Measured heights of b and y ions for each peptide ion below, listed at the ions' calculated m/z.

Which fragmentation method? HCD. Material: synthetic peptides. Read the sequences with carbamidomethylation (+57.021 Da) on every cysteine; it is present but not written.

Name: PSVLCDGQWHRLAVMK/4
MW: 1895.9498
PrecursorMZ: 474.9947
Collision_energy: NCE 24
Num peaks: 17
147.11 250 y1
185.09 250 b2
284.16 500 b3
397.24 500 b4
409.23 749 y10³⁺
427.76 375 y7²⁺
500.91 250 y12³⁺
520.79 999 y8²⁺
538.61 500 y13³⁺
540.61 125 b14³⁺
571.63 125 y14³⁺
584.82 250 y9²⁺
613.33 749 y10²⁺
670.85 999 y11²⁺
672.30 250 b6
750.86 874 y12²⁺
807.41 749 y13²⁺

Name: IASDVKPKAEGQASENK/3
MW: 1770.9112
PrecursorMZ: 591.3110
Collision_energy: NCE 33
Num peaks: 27
131.08 20 y2²⁺
147.11 140 y1
185.13 569 b2
261.16 370 y2
272.16 60 b3
387.19 80 b4
390.20 50 y3
477.23 160 y4
486.26 30 b5
531.26 40 y10²⁺
548.27 190 y5
579.79 390 y11²⁺
643.84 290 y12²⁺
676.33 50 y6
693.37 340 y13²⁺
733.35 270 y7
750.89 140 y14²⁺
756.39 20 b15²⁺
794.40 999 y15²⁺
813.41 20 b16²⁺
829.92 839 y16²⁺
862.39 130 y8
910.54 20 b9
933.43 200 y9
1061.52 60 y10
1158.57 869 y11
1286.67 40 y12

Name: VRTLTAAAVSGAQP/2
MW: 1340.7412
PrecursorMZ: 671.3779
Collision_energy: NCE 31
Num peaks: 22
116.07 779 y1
244.13 130 y2
256.18 10 b2
315.17 80 y3
357.22 160 b3
392.74 500 b8²⁺
442.27 220 b9²⁺
459.22 20 y5
470.31 30 b4
485.79 120 b10²⁺
514.30 100 b11²⁺
549.82 80 b12²⁺
571.36 50 b5
613.85 20 b13²⁺
642.39 100 b6
713.43 340 b7
784.47 999 b8
883.54 799 b9
970.57 330 b10
1027.59 330 b11
1098.63 709 b12
1226.69 659 b13

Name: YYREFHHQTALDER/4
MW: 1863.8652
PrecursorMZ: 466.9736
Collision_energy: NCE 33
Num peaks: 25
175.12 250 y1
210.10 10 y3²⁺
266.64 40 y4²⁺
304.16 999 y2
387.85 60 b8³⁺
419.19 739 y3
421.53 90 b9³⁺
445.21 30 b10³⁺
448.71 30 b6²⁺
483.24 20 b3
485.24 20 y8²⁺
517.24 250 b7²⁺
532.27 460 y4
553.77 20 y9²⁺
567.94 40 y13³⁺
581.26 360 b8²⁺
603.31 170 y5
612.28 60 b4
631.79 160 b9²⁺
667.31 100 b10²⁺
704.36 60 y6
759.35 30 b5
832.42 20 y7
896.40 280 b6
1033.46 50 b7

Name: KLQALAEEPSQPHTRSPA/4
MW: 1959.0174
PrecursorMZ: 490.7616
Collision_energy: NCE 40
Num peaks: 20
187.11 100 y2
242.19 30 b2
274.14 30 y3
334.68 90 y6²⁺
359.85 70 y10³⁺
370.24 70 b3
383.20 260 y7²⁺
430.24 60 y4
441.28 370 b4
490.75 100 y9²⁺
531.29 190 y5
539.28 260 y10²⁺
554.37 230 b5
625.40 130 b6
668.35 100 y6
754.45 100 b7
765.40 999 y7
893.46 40 y8
980.49 80 y9
1077.54 90 y10

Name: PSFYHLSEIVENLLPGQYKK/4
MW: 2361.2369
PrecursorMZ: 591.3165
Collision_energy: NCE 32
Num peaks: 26
147.11 30 y1
185.09 20 b2
275.21 20 y2
316.64 20 b5²⁺
360.71 270 y6²⁺
417.25 20 y7²⁺
438.27 30 y3
481.22 100 b8²⁺
537.77 210 b9²⁺
566.33 20 y4
587.30 150 b10²⁺
623.35 70 y5
632.28 50 b5
651.82 280 b11²⁺
708.84 300 b12²⁺
720.40 999 y6
745.37 50 b6
765.39 60 b13²⁺
832.40 20 b7
833.49 70 y7
946.57 10 y8
961.44 80 b8
1074.53 130 b9
1173.59 50 b10
1302.64 40 b11
1416.68 30 b12

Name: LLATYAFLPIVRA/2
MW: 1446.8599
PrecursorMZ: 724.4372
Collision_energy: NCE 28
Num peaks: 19
227.18 589 b2
246.16 90 y2
298.21 250 b3
345.22 50 y3
399.26 170 b4
458.31 20 y4
525.31 20 y9²⁺
555.36 999 y5
562.32 80 b5
633.36 70 b6
668.45 410 y6
780.43 80 b7
815.51 749 y7
886.55 889 y8
893.51 30 b8
1049.61 470 y9
1150.66 310 y10
1221.70 360 y11
1334.78 10 y12

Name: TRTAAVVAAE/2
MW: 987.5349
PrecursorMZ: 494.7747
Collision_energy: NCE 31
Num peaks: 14
148.06 719 y1
219.10 649 y2
290.13 120 y3
300.68 90 b6²⁺
350.21 390 b7²⁺
385.73 200 b8²⁺
389.20 30 y4
430.24 20 b4
488.27 30 y5
501.28 90 b5
600.35 799 b6
699.41 999 b7
770.45 919 b8
841.49 340 b9

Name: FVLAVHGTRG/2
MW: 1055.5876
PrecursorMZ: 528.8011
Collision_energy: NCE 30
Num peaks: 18
247.14 609 b2
264.14 170 y5²⁺
313.67 160 y6²⁺
333.19 30 y3
349.19 210 y7²⁺
360.23 260 b3
390.21 300 y4
405.73 999 y8²⁺
431.27 260 b4
455.27 160 y9²⁺
491.29 30 b9²⁺
527.27 799 y5
530.33 50 b5
626.34 470 y6
667.39 30 b6
697.37 619 y7
810.46 819 y8
909.53 50 y9